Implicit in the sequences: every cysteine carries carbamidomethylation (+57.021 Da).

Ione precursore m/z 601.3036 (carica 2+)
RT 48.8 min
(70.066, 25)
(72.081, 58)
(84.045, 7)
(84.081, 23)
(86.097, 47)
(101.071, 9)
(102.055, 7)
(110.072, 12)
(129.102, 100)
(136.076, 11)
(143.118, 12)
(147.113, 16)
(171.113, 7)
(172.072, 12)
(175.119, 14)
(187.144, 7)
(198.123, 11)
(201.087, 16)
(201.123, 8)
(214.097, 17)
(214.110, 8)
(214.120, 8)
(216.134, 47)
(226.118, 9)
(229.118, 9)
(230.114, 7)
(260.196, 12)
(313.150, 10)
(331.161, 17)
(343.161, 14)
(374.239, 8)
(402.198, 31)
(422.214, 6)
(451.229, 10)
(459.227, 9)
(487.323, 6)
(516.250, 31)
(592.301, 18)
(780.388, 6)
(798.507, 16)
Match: GNLHTLDFER
ID confidence: 99%
Mods: none
Formula: C52H80N16O17
Calculated mass: 1200.5887 Da
Mass error: +3.3 ppm
Share of listed intensity explained: 21%
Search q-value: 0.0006
Protein: U2 small nuclear ribonucleoprotein A' (CNAG_05926, J9VWZ6)
Organism: Cryptococcus neoformans
Precursor neutral mass: 1200.593 Da
Order not shown by the fragments: G1-N2, T5-D7, F8-E9
Fragment annotation:
- y1, 175.119
- y3, 451.229
- y6, 780.388
- y7^2, 459.227
- b2, 172.072
- b4, 422.214
- precursor-H2O^2, 592.301
- imm. E-H2O, 84.045
- imm. L/I, 86.097
- imm. E, 102.055
- imm. H, 110.072
Probable second peptide in the scan: SKDAPTIINLK [z=2] - y1 147.113, b2 216.134, y2 260.196, b3 331.161, y3 374.239, b4 402.198, y4 487.323, y7 798.507

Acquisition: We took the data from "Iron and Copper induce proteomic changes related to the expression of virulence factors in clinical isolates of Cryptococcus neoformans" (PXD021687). Species sampled: Cryptococcus neoformans VNI. Sample details: strain: clinical isolate 2807 (VNI); material: cytoplasmic protein extract of yeast cells; medium: minimal medium. Cleavage enzyme: trypsin. MS/MS acquired on Q Exactive HF.